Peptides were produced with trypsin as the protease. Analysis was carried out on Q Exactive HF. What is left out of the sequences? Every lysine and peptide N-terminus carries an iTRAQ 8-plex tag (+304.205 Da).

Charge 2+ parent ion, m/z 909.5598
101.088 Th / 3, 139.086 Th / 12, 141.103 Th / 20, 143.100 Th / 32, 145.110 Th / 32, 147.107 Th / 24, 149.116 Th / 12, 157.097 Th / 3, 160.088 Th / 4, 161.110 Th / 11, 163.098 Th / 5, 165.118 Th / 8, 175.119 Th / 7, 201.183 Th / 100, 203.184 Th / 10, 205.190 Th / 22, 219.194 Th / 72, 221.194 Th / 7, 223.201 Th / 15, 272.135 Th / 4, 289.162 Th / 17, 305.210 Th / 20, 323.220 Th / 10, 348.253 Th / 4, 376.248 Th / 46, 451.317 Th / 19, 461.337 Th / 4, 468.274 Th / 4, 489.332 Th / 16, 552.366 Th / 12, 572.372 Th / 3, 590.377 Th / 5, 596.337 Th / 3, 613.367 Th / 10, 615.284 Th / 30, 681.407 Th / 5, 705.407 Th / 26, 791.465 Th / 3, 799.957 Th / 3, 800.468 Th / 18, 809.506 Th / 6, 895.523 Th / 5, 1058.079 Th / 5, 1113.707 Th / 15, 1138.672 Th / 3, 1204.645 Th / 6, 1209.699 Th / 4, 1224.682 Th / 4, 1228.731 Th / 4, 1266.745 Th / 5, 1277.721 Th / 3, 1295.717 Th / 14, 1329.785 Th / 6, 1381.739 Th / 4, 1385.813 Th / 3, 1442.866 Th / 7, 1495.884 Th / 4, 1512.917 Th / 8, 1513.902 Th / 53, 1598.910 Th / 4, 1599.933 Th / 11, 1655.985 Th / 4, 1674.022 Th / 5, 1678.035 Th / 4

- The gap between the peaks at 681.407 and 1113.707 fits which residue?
  The gap is 432.300, which matches lysine (K) with an iTRAQ 8-plex tag, residue mass 432.300.

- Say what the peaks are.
  - y1 +K, 451.317
- y2 +T, 552.366
- y3 +E, 681.407
- y4 +K, 1113.707
- y5 +D, 1228.731
- y6 +T, 1329.785
- y7 +L, 1442.866
- b1 +A, 376.248
- b2 +L, 489.332
- b3 +T, 590.377
- b4 +D, 705.407
- b6 +KE, 1266.745
- b3-H2O, 572.372
- a1, 348.253
- a2, 461.337
- cleaved tag, 305.210

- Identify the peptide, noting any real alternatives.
  ALTDKETK
Posterior probability: 99%

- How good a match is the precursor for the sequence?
  The calculated m/z equals 909.5586; accordingly, the error equals +1.3 ppm.

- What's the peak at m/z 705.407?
  Assignment for m/z 705.407: b4, i.e. the first 4 residues (ALTD), charge 1+.

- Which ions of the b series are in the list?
  b1, b2, b3, b4 and b6.